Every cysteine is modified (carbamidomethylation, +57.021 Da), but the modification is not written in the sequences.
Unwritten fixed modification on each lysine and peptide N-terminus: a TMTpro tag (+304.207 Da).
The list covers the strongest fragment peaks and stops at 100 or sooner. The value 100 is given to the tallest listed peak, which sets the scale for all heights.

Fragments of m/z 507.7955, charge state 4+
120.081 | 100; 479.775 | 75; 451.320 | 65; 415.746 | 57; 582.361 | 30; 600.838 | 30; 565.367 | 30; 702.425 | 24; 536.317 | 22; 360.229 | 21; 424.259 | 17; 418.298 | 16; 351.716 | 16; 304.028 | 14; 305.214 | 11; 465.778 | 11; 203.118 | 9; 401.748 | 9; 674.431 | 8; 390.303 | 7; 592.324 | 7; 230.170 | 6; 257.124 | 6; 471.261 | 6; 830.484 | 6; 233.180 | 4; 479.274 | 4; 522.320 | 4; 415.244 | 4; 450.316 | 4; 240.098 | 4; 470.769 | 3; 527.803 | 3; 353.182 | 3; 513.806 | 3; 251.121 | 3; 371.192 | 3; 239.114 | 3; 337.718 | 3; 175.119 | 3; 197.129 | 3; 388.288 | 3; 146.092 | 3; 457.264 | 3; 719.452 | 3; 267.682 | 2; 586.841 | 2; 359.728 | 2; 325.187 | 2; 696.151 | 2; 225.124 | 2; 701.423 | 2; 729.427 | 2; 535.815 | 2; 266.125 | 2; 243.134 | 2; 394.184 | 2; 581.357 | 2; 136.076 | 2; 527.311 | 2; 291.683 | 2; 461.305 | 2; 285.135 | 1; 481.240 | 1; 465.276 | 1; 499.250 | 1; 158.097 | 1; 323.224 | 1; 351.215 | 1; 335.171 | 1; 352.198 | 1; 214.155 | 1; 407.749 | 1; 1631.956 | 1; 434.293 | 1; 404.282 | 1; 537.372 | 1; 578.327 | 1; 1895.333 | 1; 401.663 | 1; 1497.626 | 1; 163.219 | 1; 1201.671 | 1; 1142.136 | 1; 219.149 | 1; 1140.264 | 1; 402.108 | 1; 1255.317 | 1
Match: IFHQQLEVFMK - almost certain, 99%
Mods: only the fixed ones
Molecular formula: C83[13C]14H152N18[15N]4O22S
Monoisotopic mass: 2027.1523 Da
Mass error: +0.3 ppm
Matched intensity: 76%
Peak identities: 120.08 imm. F, 479.78 b5++, 451.32 y1, 415.75 b4++, 582.36 y2, 600.84 b7++, 565.37 b2, 702.43 b3, 536.32 b6++, 418.30 b1, 351.72 b3++, 305.21 tag ion, 674.43 a3, 390.30 a1, 592.32 b7-NH3++, 257.12 internal QQ, 471.26 b5-NH3++, 830.48 b4, 479.27 y5++, 470.77 b5-H2O++, 527.80 b6-NH3++, 353.18 internal QLE-H2O, 371.19 internal QLE, 225.12 internal LE-H2O, 729.43 y3, 535.82 y6++, 266.13 internal HQ, 243.13 internal LE, 394.18 internal HQQ, 527.31 b6-H2O++, 291.68 y2++, 285.14 internal FH, 499.25 internal QQLE, 434.29 y1-NH3, 537.37 a2

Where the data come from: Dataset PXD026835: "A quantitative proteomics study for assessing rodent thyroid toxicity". In terms of species, the sample is from Rattus norvegicus. Sample conditions: strain: Wistar (RjHan:WI), male; material: liver; fraction: 2. The proteins underwent trypsin digestion. The instrument was Q Exactive HF, and the fragmentation method was HCD.